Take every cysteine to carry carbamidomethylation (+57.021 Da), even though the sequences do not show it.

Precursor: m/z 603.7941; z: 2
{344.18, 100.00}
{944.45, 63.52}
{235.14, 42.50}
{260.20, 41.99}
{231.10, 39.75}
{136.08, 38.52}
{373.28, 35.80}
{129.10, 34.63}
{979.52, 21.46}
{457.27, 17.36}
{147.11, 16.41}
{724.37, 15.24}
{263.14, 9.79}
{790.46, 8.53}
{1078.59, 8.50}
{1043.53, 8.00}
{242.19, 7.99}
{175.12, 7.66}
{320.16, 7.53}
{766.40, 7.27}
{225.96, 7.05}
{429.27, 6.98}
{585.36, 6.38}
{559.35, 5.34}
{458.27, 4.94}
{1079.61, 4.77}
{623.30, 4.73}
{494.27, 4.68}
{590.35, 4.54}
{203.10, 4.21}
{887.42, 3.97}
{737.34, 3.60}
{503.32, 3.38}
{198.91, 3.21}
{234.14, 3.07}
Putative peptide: YVGYTEYGVR - very high
Modified residues: none
Chemical formula: C56H79N13O17
Calculated mass: 1205.5717 Da
Intensity explained: 33%
Bonds covered: 6 of 9
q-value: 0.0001
Observed mass: 1205.574 Da
Peak labels: immonium Y = 136.08, y1 = 175.12, a2 = 235.14, b2 = 263.14, b3 = 320.16, y4 = 494.27, y6 = 724.37, y7 = 887.42, y8 = 944.45, y9 = 1043.53

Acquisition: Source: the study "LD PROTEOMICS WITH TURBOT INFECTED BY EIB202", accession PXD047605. This one is from Scophthalmus maximus. Sample conditions: material: liver lipid droplets; time: 48 hours post-injection; treatment: PBS injection (control). Protease used: trypsin. Mass spectrometer Q Exactive HF, fragmentation HCD.